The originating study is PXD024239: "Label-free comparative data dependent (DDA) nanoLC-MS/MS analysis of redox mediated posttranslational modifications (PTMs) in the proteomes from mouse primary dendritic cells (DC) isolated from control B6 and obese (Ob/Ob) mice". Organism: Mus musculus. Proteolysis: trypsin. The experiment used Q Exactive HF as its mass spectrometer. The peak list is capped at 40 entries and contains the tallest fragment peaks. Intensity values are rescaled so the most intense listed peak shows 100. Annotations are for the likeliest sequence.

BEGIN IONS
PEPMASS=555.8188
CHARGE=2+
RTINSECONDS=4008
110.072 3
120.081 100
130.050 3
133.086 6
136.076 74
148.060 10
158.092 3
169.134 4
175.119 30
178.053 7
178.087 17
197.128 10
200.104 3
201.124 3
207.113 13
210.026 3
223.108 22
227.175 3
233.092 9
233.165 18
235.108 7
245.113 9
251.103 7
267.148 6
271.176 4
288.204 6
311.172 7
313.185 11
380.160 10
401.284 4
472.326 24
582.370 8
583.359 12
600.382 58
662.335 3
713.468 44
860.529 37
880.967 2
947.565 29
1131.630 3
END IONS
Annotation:
imm F: 120.081
imm Y: 136.076
y5: 600.382
y6: 713.468
y7: 860.529
y1: 175.119
y8: 947.565
y4: 472.326
a2: 223.108
SF-CO internal: 207.113
y5-NH3: 583.359
IQA internal: 313.185
b3-H2O: 380.160
b2-H2O: 233.092
b2: 251.103
SF internal: 235.108
y2: 288.204
y3: 401.284
y2-NH3: 271.176
LI internal: 227.175
y1-NH3: 158.092
QA internal: 200.104
Top candidate: YSFIQALIR
Conf.: 99%
Modifications: none; Formula: C53H83N13O13; Calculated mass: 1109.6233 Da; Mass error: -0.3 ppm; Explained intensity: 81%; Cleavages seen: 8 of 8; Source protein: MKIAA0225 protein (Nup205, Q6ZQG1); Protein positions: 2048-2056; Protein's organism: Mus musculus; Observed mass: 1109.623 Da; Order not fixed by the main ion series: none